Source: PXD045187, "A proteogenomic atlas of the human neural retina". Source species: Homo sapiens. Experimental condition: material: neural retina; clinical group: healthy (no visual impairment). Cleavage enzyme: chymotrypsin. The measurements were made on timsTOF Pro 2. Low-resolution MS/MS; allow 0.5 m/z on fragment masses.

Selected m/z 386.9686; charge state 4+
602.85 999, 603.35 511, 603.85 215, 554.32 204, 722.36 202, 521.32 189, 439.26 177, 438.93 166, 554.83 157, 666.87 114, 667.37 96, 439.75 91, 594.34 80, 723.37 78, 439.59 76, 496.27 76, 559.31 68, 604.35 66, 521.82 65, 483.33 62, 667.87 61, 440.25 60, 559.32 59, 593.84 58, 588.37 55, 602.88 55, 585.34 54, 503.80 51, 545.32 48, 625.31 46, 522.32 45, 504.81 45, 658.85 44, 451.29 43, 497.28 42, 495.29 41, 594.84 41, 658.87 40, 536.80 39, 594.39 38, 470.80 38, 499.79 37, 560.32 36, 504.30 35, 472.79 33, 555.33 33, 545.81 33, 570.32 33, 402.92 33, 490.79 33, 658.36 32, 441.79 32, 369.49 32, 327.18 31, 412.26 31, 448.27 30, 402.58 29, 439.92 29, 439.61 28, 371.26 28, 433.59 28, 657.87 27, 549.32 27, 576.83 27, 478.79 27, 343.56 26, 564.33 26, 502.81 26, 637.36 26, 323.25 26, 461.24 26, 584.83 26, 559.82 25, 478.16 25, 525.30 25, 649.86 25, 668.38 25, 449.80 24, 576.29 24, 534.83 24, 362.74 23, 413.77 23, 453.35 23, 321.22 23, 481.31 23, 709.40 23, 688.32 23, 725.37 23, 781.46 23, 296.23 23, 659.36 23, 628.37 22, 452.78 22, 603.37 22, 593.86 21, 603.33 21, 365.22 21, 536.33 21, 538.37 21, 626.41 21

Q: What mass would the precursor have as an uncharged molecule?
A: 1543.845 Da, the result of (m/z minus 1.00728) times 4.

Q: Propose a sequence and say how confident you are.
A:
1) LVQPTKRPEGRTY	firm, 99%

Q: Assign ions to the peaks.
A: [(439.26, "y3"), (496.27, "y4"), (521.32, "b5-H2O"), (602.85, "y10(2+)"), (625.31, "y5"), (626.41, "y5 13C"), (666.87, "y11(2+)"), (667.37, "b6"), (722.36, "y6"), (723.37, "y6 13C")]

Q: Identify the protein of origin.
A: Enhancer of rudimentary homolog (ERH, P84090), residues 7 to 19.

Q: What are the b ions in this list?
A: b6.

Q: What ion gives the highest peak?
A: The peak at m/z 602.85 comes from y10(2+), that is, the last 10 residues (PTKRPEGRTY), charge 2+.

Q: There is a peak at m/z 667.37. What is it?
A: The ion at m/z 667.37 is b6, corresponding to the first 6 residues (LVQPTK), charge 1+.